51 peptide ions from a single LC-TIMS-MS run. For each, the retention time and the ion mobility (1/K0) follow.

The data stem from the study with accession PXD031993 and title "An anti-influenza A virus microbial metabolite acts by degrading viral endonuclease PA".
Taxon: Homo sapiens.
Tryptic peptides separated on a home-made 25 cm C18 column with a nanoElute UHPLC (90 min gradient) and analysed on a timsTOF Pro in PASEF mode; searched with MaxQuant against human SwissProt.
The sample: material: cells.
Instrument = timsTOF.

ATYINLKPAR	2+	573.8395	22.9	0.939
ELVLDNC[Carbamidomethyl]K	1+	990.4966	21.2	1.148
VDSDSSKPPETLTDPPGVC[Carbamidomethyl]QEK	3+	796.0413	28.0	0.912
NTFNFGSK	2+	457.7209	24.4	0.800
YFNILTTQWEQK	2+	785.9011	66.4	1.060
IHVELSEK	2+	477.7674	16.4	0.861
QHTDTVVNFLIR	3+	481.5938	52.7	0.775
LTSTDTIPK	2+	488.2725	16.3	0.838
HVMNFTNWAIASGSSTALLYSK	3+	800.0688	70.7	1.095
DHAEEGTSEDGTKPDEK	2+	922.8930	6.7	1.105
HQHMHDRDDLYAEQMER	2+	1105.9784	10.8	1.203
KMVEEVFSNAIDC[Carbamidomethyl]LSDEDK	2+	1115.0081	62.5	1.259
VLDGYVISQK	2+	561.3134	33.6	0.917
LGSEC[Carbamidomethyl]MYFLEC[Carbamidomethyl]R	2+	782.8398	55.3	1.039
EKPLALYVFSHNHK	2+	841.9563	32.3	1.174
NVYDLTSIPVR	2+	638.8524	53.0	0.954
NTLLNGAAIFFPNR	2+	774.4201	72.8	1.038
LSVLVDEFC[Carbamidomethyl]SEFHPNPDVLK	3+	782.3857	74.5	0.996
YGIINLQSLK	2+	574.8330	57.8	0.930
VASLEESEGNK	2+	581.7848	10.0	0.897
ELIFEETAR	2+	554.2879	41.2	0.897
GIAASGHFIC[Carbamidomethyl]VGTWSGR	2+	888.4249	48.1	1.154
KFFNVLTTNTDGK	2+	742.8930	38.9	1.023
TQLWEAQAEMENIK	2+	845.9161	52.3	1.090
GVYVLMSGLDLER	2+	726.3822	71.4	1.030
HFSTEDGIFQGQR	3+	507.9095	28.8	0.840
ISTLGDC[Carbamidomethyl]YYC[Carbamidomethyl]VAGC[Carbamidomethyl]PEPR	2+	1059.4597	45.9	1.184
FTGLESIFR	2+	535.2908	65.1	0.880
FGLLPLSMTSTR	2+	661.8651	72.2	0.975
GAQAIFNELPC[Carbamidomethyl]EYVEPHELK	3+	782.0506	61.8	1.007
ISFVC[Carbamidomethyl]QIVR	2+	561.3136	51.5	0.894
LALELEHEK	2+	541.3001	25.7	0.912
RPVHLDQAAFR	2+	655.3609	16.4	0.984
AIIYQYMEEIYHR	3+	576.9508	64.0	0.844
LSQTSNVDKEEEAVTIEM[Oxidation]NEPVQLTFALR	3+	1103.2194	66.9	1.092
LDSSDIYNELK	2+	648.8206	46.6	0.957
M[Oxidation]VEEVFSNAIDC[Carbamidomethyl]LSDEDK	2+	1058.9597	64.6	1.215
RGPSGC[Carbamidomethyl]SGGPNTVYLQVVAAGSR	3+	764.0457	44.7	0.927
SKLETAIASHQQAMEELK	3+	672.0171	31.9	0.904
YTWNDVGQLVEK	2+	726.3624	55.4	1.017
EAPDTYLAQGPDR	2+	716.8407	27.5	0.982
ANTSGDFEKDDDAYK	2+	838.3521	12.3	1.064
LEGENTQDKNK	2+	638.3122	5.9	0.935
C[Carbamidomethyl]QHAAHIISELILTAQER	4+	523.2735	56.9	0.846
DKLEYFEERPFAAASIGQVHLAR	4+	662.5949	56.7	0.970
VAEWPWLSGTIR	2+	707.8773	74.2	0.977
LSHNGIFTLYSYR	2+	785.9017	57.0	1.068
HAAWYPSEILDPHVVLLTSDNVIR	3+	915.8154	78.6	1.037
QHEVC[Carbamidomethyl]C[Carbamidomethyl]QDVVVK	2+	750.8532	12.6	1.013
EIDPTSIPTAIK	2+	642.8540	47.1	0.942
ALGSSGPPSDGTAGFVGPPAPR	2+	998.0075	42.6	1.171